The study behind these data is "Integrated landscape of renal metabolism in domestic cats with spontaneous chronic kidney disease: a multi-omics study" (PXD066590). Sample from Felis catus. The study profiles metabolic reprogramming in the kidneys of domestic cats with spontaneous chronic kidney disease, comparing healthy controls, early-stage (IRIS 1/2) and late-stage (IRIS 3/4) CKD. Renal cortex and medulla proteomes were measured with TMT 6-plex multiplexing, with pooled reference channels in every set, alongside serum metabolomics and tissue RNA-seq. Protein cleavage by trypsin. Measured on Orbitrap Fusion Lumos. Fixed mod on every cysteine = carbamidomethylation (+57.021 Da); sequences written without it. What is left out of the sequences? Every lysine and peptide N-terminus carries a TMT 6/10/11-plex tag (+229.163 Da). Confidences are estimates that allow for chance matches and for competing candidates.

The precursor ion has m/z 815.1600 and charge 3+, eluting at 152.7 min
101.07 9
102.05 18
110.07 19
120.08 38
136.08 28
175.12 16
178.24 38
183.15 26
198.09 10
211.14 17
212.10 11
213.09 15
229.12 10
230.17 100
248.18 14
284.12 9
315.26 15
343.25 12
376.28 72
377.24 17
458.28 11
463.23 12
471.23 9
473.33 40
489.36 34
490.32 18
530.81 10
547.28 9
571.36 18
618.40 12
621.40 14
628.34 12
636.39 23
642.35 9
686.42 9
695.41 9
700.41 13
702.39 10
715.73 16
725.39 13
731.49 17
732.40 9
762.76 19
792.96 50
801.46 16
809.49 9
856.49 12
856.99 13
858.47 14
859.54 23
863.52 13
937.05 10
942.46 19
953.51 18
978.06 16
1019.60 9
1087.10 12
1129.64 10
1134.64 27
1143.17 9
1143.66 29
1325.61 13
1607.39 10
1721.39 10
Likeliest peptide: LLDEALKEVDQIELK
Match probability: 0.99
Elemental formula: C102[13C]12H194N21[15N]3O33
Mass error: +1.1 ppm
Share of listed intensity explained: 39%
Backbone bonds with an ion: 9 of 14
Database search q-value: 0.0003
Source protein: Exocyst complex component Sec3 PIP2-binding N-terminal domain-containing protein (EXOC1, A0ABI7W1P4)
Neutral mass: 2442.458 Da
Order not shown by the fragments: L2-D3, A5-K7, E8-D10
Peak annotations:
101.07 9 immonium Q
102.05 18 immonium E
110.07 19 unassigned
120.08 38 unassigned
136.08 28 unassigned
175.12 16 unassigned
178.24 38 unassigned
183.15 26 unassigned
198.09 10 unassigned
211.14 17 unassigned
212.10 11 unassigned
213.09 15 unassigned
229.12 10 unassigned
230.17 100 intact tag
248.18 14 unassigned
284.12 9 unassigned
315.26 15 a1
343.25 12 b1
376.28 72 y1
377.24 17 unassigned
458.28 11 unassigned
463.23 12 unassigned
471.23 9 unassigned
473.33 40 unassigned
489.36 34 y2
490.32 18 unassigned
530.81 10 unassigned
547.28 9 unassigned
571.36 18 b3
618.40 12 y3
621.40 14 b7²⁺
628.34 12 unassigned
636.39 23 unassigned
642.35 9 unassigned
686.42 9 unassigned
695.41 9 unassigned
700.41 13 b4
702.39 10 unassigned
715.73 16 unassigned
725.39 13 unassigned
731.49 17 y4
732.40 9 unassigned
762.76 19 unassigned
792.96 50 b10²⁺
801.46 16 unassigned
809.49 9 unassigned
856.49 12 unassigned
856.99 13 b11²⁺
858.47 14 unassigned
859.54 23 y5
863.52 13 y11-H2O²⁺
937.05 10 y12²⁺
942.46 19 unassigned
953.51 18 unassigned
978.06 16 b13²⁺
1019.60 9 unassigned
1087.10 12 unassigned
1129.64 10 unassigned
1134.64 27 unassigned
1143.17 9 unassigned
1143.66 29 unassigned
1325.61 13 unassigned
1607.39 10 unassigned
1721.39 10 unassigned